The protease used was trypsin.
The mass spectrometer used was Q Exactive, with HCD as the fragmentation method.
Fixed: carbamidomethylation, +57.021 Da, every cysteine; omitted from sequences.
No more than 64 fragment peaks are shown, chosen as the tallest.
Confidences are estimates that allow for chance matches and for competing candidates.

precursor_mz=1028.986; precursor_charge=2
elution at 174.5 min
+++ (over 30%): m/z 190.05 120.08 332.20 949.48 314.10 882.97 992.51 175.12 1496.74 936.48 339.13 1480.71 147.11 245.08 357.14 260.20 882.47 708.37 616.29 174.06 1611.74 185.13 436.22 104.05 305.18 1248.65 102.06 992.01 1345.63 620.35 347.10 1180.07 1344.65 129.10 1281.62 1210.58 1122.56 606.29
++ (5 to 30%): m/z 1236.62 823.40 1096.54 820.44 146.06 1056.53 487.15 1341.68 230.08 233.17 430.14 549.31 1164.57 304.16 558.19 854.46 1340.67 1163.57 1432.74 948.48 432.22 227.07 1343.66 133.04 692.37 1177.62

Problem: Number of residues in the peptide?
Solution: Residues: 19.

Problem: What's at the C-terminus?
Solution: K = lysine.

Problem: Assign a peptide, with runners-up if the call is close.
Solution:
1. ADCTITM[+15.9949]ADTDLLALMTGK	firm

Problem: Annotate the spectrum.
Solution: y_14 1496.74; y_1 147.11; y_4 436.22; immonium M 104.05; y_3 305.18; y_12 1248.65; y_6 620.35; b_3 347.10; y_1-H2O 129.10; b_4-H2O 430.14; y_5 549.31; y_14-CH4SO 1432.74; immonium C(cam) 133.04; y_11 1177.62
Probable second peptide in the scan: FTLDCTHPVEDGIMDAANFEQFLQER [z=3] - y_1 175.12; y_2 304.16; y_3 432.22; y_5 692.37; y_6 820.44; y_7 949.48; y_8 1096.54; y_9 1210.58; y_10 1281.62